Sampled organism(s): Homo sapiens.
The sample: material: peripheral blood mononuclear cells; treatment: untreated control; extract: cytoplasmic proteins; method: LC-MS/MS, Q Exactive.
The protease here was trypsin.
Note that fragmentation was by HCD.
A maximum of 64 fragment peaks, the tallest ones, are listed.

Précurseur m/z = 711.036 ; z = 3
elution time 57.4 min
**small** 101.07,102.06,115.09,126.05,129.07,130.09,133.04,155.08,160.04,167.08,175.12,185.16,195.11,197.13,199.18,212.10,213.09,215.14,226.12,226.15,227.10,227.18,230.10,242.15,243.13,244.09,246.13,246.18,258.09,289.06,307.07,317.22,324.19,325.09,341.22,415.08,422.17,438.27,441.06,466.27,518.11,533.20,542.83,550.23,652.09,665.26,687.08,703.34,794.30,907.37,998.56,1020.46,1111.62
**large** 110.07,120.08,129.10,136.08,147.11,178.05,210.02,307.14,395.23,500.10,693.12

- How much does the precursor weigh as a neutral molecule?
  A neutral mass of 2130.086 Da follows from (m/z − 1.00728) × 3.

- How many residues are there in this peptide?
  A total of 17 residues.

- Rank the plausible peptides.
  * LKKLEEEQIILEDQN(deam)C(cam)K, almost certain, 99%

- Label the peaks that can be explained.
  147.11 y1 +K | 307.14 y2 +C(cam) | 422.17 y3 +N(deam) | 550.23 y4 +Q | 665.26 y5 +D | 794.30 y6 +E | 907.37 y7 +L | 1020.46 y8 +I | 998.56 b8 | 1111.62 b9 +I | 129.10 y1-H2O | 130.09 y1-NH3 | 533.20 y4-NH3 | 101.07 imm Q | 102.06 imm E | 133.04 imm C(cam)

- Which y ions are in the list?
  y1, y2, y3, y4, y5, y6, y7 and y8.

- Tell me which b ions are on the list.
  b8 and b9.

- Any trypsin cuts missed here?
  Cleavage did not occur after K2 and K3; the total is 2.